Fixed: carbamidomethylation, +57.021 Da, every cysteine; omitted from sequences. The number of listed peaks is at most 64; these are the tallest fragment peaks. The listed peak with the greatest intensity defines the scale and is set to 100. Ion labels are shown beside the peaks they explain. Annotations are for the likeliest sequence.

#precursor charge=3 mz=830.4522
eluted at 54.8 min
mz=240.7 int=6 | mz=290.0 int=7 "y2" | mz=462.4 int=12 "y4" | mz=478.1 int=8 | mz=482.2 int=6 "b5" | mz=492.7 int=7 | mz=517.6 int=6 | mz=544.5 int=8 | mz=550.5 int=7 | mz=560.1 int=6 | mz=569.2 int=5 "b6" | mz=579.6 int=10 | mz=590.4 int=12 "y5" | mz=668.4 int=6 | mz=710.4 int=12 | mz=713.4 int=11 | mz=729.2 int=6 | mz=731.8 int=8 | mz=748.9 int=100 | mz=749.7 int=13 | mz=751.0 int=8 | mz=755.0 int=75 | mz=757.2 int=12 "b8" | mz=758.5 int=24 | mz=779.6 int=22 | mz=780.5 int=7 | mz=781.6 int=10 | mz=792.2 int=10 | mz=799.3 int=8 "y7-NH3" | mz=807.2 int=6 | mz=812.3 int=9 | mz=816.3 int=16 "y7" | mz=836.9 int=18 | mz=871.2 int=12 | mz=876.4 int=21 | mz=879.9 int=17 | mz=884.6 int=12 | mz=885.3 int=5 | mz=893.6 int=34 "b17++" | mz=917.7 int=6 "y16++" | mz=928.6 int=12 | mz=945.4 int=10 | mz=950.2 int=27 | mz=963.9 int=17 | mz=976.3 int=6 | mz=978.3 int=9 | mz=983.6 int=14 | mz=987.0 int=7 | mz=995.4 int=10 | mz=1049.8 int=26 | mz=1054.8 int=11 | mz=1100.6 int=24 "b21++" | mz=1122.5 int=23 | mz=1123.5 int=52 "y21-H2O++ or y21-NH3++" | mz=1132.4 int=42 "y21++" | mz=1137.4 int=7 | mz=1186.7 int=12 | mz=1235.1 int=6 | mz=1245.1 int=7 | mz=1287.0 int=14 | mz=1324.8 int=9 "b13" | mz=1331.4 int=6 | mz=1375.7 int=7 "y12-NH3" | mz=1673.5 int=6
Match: LIPASSSTQIVLNAYDLLQATDR
Est. probability: 0.99
Alternative assignments: none
PTMs: none | Elemental formula: C109H181N29O37 | Monoisotopic mass: 2488.3173 Da | Precursor error: +7.0 ppm | Intensity explained: 27% | Bond coverage: 11 of 22 | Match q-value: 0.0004 | Protein match: Beta sliding clamp (C8U37_11353, A0A2T5IIJ4) | Taxon: Trichococcus patagoniensis | Precursor neutral mass: 2488.335 Da

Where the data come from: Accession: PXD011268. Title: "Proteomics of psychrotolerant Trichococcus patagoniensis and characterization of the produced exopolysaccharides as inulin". Sample source (organism): Trichococcus patagoniensis. Sample conditions: strain: DSM 18806T; material: cells; treatment: growth at 30 °C; extract: French press lysate, in-gel tryptic digest; fraction: gel slice b. Digestion protease: trypsin. MS instrument: LTQ Orbitrap | fragmentation: CID. Expect fragment mass errors of up to 0.5 m/z.